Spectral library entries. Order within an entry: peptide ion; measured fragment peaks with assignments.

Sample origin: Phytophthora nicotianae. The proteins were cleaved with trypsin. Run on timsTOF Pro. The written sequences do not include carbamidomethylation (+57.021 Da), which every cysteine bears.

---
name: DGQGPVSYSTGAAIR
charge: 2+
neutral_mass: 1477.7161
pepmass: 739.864
data:
- [271.099, 2]
- [284.088, 2, "b3-NH3"]
- [301.118, 3, "b3"]
- [358.139, 5, "b4"]
- [359.249, 4]
- [378.209, 3]
- [412.177, 2]
- [421.158, 2]
- [455.197, 4, "b5"]
- [487.301, 11, "y5"]
- [489.234, 3]
- [504.249, 3]
- [526.255, 3]
- [536.247, 4, "b6-H2O"]
- [537.241, 2, "b6-NH3"]
- [554.260, 11, "b6"]
- [577.323, 2]
- [588.344, 2, "y6"]
- [607.238, 2]
- [622.276, 5]
- [626.780, 4]
- [641.291, 6, "b7"]
- [644.841, 7, "y13-H2O²⁺"]
- [646.138, 2]
- [648.324, 2]
- [675.379, 27, "y7"]
- [681.214, 3]
- [687.859, 3]
- [695.349, 2]
- [704.415, 2]
- [712.862, 4]
- [717.360, 4]
- [721.861, 2]
- [722.357, 2]
- [730.862, 8, "parent-H2O²⁺"]
- [732.358, 2]
- [734.363, 3]
- [776.348, 2]
- [787.341, 2, "b8-NH3"]
- [804.354, 3, "b8"]
- [838.444, 36, "y8"]
- [873.404, 4]
- [892.357, 2]
- [908.456, 2, "y9-NH3"]
- [925.475, 59, "y9"]
- [964.287, 2]
- [983.410, 2]
- [1017.515, 2]
- [1024.543, 11, "y10"]
- [1045.564, 3]
- [1104.588, 2, "y11-NH3"]
- [1120.492, 2, "b12"]
- [1121.594, 47, "y11"]
- [1124.602, 4]
- [1125.678, 2]
- [1149.571, 3]
- [1160.624, 6, "y12-H2O"]
- [1177.698, 3]
- [1178.614, 55, "y12"]
- [1306.684, 11, "y13"]
- [1436.673, 2]
- [1437.676, 3]
- [1461.719, 37]
- [1478.724, 100, "parent"]
Est. probability: 99%

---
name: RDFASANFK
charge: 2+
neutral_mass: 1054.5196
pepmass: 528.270
data:
- [490.249, 2, "b4"]
- [505.767, 1]
- [519.265, 1, "parent-H2O²⁺"]
- [559.263, 2, "b5-H2O"]
- [577.280, 2, "b5"]
- [620.315, 4, "y6-NH3"]
- [648.311, 9, "b6"]
- [665.340, 1]
- [734.368, 2]
- [745.331, 2, "b7-NH3"]
- [762.357, 20, "b7"]
- [784.401, 1, "y7"]
- [864.409, 1]
- [881.432, 9, "y8-H2O"]
- [899.431, 1, "y8"]
- [909.426, 10, "b8"]
- [926.452, 1]
- [927.434, 3]
- [1038.506, 10]
- [1055.532, 100, "parent"]
Est. probability: 99%